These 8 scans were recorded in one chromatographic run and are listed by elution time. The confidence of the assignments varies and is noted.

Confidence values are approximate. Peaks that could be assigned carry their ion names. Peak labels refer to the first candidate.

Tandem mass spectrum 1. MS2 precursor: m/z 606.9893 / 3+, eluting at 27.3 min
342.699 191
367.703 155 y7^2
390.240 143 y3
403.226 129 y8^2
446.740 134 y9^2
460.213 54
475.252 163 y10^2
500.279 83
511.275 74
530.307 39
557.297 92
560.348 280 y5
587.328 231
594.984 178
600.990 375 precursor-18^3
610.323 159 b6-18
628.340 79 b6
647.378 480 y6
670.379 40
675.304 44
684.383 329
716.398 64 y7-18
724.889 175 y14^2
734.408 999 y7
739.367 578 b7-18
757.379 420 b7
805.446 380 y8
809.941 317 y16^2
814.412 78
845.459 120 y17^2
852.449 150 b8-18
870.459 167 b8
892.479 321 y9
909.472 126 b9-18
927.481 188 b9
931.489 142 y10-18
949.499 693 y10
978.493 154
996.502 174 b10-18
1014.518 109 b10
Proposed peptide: EAGLKEEIGSASSGIDKK (99%)
Mass error: +4.9 ppm; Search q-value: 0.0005

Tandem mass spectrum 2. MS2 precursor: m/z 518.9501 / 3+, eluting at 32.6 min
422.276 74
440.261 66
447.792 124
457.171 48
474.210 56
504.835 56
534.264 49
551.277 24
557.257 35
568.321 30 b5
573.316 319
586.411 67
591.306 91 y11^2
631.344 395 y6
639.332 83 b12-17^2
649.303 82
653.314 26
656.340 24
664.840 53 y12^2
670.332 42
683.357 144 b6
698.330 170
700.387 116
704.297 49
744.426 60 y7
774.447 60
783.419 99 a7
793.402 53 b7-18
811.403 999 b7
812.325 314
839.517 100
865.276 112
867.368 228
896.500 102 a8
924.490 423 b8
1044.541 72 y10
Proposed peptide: LIFHGDQILGEANK (99%)
Mass error: +5.3 ppm; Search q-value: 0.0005

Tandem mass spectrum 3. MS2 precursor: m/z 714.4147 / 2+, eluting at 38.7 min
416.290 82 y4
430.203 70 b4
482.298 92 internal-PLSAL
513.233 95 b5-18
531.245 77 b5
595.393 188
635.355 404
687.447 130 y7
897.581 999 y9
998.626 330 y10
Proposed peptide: TAEQTPLSALLVGK (90%)
Mass error: +8.2 ppm; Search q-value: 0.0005

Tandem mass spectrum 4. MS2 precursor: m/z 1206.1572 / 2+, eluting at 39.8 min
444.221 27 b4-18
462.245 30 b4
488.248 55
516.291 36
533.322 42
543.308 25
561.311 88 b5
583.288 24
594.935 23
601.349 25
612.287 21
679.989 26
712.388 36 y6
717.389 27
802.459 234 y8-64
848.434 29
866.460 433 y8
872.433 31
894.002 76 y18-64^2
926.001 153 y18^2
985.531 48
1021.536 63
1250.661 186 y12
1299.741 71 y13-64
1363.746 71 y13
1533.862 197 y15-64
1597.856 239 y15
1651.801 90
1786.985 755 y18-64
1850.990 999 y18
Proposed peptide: FLSNVPGVYAIGDVIPGPM[+15.9949]LAHK (90%)
Mass error: +11.6 ppm; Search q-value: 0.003

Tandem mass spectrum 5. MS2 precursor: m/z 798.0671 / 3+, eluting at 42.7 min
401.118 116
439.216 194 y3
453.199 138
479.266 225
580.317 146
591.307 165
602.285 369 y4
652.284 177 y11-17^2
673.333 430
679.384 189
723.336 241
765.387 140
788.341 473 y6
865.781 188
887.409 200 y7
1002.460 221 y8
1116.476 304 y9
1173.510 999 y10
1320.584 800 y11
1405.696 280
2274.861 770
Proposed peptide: VVITGM[+15.9949]GLVSVFGNDVDAYYEK (90%)
Mass error: +5.3 ppm; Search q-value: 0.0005

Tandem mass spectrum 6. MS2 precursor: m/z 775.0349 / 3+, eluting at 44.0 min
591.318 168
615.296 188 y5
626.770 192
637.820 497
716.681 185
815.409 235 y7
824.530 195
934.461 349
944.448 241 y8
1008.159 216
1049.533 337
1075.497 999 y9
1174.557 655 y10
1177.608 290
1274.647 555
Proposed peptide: DGFVM[+15.9949]GEGAGVLVMESLEHAMK (60%)

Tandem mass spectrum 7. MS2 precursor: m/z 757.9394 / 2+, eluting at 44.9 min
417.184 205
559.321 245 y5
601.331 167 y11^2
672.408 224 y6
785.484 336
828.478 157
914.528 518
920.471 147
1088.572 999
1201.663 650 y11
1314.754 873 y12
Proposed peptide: SLIMLPSTIGNLQK (90%)
Mass error: +6.9 ppm; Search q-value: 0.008

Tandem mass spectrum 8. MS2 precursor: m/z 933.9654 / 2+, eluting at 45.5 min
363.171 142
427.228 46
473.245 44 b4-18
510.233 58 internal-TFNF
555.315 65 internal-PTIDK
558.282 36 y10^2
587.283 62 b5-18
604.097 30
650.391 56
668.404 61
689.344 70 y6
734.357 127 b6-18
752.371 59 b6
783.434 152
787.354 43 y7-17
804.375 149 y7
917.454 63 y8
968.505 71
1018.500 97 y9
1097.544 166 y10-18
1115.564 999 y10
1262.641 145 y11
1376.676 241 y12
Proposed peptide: EITFNFPTIDKLDGQE (90%)
Mass error: +6.2 ppm; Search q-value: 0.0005; Species: Arabidopsis thaliana

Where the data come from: The biological material was derived from Arabidopsis thaliana. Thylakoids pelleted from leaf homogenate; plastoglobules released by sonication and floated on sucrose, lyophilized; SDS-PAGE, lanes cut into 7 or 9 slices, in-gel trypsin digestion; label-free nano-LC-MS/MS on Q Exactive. Sample details: strain: Col-0; time: 2.5 weeks growth; medium: soil, 16 hour photoperiod. The peptides result from digestion with trypsin. Measured on Q Exactive.